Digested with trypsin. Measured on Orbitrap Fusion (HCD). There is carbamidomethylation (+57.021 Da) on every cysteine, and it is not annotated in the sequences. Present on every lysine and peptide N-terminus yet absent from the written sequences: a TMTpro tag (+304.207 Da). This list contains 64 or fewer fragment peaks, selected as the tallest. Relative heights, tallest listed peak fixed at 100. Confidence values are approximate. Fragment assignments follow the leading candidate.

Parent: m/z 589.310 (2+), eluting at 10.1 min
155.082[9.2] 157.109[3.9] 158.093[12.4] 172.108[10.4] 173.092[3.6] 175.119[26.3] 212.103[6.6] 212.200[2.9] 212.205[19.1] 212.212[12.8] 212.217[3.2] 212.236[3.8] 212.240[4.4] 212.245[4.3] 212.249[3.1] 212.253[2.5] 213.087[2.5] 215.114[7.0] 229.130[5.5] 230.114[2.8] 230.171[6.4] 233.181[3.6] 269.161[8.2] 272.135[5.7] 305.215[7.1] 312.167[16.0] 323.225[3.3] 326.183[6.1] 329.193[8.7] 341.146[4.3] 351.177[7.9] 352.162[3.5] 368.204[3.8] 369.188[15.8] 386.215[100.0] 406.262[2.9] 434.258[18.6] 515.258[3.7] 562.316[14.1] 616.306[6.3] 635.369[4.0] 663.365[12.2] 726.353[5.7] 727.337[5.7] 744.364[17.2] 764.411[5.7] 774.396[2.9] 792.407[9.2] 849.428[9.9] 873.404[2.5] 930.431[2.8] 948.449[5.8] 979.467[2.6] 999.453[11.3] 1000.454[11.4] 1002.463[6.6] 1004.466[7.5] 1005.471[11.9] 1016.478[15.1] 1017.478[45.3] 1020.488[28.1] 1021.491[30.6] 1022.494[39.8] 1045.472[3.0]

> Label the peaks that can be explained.
mz,ion
175.12,y1
329.19,y3
386.22,y4
515.26,y5
616.31,y6
744.36,y7
434.26,b1
562.32,b2
663.37,b3
792.41,b4
849.43,b5
157.11,y1-H2O
158.09,y1-NH3
215.11,y2-NH3
312.17,y3-NH3
368.20,y4-H2O
369.19,y4-NH3
726.35,y7-H2O
727.34,y7-NH3
774.40,b4-H2O
406.26,a1
635.37,a3
764.41,a4
155.08,int(GP)
212.10,int(GPG)
230.11,int(QT)
341.15,int(EGPG)
305.22,tag ion

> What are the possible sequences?
* EQTEGPGR	99%